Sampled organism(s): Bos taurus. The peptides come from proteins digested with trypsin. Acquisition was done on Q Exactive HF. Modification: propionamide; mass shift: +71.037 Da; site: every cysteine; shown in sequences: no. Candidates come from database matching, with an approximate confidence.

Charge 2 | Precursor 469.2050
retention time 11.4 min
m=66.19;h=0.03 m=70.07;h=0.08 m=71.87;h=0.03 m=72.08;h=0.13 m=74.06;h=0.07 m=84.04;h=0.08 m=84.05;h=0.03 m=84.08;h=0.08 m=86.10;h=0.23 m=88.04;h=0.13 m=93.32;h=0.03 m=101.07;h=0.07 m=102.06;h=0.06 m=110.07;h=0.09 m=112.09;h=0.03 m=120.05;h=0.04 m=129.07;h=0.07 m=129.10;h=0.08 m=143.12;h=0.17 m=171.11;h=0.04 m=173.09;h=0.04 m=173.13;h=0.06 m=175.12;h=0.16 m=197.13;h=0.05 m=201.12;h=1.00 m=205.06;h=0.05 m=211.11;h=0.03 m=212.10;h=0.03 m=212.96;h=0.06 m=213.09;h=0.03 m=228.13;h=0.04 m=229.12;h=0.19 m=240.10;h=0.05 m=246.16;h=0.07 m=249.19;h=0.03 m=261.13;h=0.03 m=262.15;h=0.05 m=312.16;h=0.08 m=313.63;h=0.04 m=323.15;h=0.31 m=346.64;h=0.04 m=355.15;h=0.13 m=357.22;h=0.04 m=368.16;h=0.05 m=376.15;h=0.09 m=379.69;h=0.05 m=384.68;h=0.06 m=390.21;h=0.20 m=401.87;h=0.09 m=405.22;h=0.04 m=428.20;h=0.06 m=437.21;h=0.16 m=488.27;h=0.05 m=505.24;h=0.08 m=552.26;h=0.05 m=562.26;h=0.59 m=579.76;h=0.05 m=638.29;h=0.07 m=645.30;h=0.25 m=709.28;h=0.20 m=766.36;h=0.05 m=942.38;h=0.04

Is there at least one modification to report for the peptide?
Yes, modified as follows: oxidation on M3.

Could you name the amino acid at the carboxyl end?
Arginine [R].

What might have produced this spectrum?
DLM[+15.9949]GDQSR (prob. 0.99)

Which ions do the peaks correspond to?
84.04 = immonium Q-NH3; 86.10 = immonium L/I; 88.04 = a1; 101.07 = immonium Q; 112.09 = immonium R-NH3; 175.12 = y1; 201.12 = a2; 205.06 = int. M[+15.9949]G; 229.12 = b2; 261.13 = int. LM[+15.9949]; 262.15 = y2; 312.16 = b3-CH4SO; 323.15 = y6-CH4SO++; 346.64 = y6-NH3++; 355.15 = y6++; 376.15 = b3; 390.21 = y3; 437.21 = p-CH4SO++; 505.24 = y4; 562.26 = y5; 645.30 = y6-CH4SO

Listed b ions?
b2 and b3.

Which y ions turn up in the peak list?
y1, y2, y3, y4, y5 and y6.

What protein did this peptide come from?
Myoferlin (MYOF, F1N3I4), residues 90 to 97.